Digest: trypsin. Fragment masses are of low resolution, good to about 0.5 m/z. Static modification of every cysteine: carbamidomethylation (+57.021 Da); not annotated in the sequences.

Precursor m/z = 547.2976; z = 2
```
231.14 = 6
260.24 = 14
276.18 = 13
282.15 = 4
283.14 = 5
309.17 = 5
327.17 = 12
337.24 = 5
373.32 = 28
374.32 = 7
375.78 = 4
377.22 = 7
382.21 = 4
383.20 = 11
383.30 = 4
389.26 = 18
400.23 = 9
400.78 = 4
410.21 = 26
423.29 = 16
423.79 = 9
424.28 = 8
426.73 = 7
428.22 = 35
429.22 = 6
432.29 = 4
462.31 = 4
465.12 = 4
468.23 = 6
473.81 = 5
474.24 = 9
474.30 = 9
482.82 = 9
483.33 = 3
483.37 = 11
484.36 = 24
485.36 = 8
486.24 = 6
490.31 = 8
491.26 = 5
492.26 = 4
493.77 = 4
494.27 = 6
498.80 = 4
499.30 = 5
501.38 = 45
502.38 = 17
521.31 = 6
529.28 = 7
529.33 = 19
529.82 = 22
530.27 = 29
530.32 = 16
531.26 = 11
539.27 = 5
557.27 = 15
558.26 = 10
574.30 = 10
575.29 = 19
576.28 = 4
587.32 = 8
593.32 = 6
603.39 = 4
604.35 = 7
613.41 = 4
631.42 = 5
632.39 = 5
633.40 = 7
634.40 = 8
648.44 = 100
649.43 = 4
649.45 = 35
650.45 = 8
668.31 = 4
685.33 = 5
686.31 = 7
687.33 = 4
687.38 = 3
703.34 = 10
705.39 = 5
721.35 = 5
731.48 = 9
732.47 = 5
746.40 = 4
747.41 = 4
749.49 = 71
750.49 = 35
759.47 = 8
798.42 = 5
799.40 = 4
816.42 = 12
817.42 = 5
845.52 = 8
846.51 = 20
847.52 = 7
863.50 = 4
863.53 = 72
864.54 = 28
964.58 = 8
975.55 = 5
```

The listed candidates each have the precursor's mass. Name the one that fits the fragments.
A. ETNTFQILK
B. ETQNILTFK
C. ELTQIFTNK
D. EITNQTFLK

Option A, ETNTFQILK. b and y ions matched to peaks: 12 for A, 5 for B, 6 for C and 7 for D.

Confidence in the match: 99%
Fragment matches: 231.14 -> b2; 260.24 -> y2; 327.17 -> b3-H2O; 373.32 -> y3; 374.32 -> y3 13C; 428.22 -> b4-H2O; 482.82 -> y8^2+; 484.36 -> y4-NH3; 485.36 -> y4-NH3 13C; 501.38 -> y4; 502.38 -> y4 13C; 575.29 -> b5-H2O; 593.32 -> b5; 631.42 -> y5-NH3; 648.44 -> y5; 649.43 -> y5 13C; 703.34 -> b6-H2O; 721.35 -> b6; 731.48 -> y6-H2O; 749.49 -> y6; 750.49 -> y6 13C; 816.42 -> b7-H2O; 845.52 -> y7-H2O; 846.51 -> y7-NH3; 847.52 -> y7-NH3 13C; 863.53 -> y7; 864.54 -> y7 13C; 964.58 -> y8